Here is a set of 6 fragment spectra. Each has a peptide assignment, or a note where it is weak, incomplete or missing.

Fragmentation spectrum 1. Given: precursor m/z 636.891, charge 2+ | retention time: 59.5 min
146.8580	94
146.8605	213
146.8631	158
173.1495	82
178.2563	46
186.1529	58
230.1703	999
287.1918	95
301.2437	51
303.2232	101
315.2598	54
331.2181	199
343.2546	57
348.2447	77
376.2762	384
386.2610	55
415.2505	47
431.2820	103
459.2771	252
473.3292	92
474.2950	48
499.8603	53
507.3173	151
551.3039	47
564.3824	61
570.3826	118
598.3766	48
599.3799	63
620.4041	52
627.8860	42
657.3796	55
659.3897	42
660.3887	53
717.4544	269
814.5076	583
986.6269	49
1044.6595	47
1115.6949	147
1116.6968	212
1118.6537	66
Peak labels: whole tag 230.1703; a1 303.2232; b1 331.2181; y1 376.2762; a2 431.2820; b2 459.2771; y2 507.3173; y3 620.4041; parent-18^2 627.8860; y4 717.4544; y5 814.5076
ID: [TMT6plex]-TQPPLMK[TMT6plex]
Est. probability: 0.95

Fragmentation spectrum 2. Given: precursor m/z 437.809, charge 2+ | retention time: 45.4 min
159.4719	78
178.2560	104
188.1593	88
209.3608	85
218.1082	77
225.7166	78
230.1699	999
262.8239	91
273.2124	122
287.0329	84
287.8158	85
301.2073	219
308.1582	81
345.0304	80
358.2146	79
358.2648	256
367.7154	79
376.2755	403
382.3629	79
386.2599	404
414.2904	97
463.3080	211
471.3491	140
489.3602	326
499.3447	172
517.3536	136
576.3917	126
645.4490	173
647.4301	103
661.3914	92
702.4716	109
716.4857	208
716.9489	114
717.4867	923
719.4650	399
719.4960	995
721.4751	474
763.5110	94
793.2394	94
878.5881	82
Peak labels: none
ID: none found

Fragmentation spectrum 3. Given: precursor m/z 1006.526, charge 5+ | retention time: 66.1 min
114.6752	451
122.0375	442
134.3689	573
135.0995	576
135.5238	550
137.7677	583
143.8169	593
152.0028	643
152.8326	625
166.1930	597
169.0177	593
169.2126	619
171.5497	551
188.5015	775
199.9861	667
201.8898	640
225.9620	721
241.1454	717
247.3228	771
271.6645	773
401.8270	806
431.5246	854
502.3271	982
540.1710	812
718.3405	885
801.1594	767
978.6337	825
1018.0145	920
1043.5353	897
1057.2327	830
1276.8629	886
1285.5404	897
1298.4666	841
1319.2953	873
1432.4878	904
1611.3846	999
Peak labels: none
ID: unknown

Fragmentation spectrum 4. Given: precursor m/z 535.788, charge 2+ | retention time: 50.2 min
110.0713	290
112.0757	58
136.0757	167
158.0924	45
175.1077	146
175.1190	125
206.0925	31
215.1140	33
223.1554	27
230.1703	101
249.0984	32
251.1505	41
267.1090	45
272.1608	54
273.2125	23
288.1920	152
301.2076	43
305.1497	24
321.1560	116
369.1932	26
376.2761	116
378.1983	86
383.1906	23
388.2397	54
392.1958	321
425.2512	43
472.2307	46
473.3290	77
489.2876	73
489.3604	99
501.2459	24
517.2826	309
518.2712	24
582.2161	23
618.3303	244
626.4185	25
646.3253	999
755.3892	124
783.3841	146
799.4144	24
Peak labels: none
ID: no peptide assigned

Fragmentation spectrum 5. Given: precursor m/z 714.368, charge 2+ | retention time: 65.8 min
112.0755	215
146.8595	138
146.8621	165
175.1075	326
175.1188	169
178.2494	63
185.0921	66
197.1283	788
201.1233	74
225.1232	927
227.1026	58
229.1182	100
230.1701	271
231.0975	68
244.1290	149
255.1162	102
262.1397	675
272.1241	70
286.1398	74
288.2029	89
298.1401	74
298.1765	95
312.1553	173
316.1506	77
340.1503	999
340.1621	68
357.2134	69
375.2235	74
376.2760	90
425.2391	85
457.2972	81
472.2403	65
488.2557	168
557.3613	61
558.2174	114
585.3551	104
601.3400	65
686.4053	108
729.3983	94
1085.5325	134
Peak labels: none
ID: unidentified

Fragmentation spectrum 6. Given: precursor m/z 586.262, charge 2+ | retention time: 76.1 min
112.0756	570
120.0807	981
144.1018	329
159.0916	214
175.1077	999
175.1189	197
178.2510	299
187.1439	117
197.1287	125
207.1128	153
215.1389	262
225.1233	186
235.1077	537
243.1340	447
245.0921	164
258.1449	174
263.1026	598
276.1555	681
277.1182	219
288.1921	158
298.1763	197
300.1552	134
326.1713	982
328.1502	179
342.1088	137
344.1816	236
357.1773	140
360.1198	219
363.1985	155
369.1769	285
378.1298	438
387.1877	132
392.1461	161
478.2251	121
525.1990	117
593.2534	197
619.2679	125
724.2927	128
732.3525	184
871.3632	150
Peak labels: none
ID: no confident match

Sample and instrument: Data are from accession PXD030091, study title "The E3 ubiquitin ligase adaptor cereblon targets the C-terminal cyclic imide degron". The study's record names Homo sapiens and Bos taurus. Recorded for this sample: strain: HEK293T; material: cells. The enzyme used for digestion was trypsin. Instrument used: Orbitrap Fusion Lumos. Fragmentation used: HCD.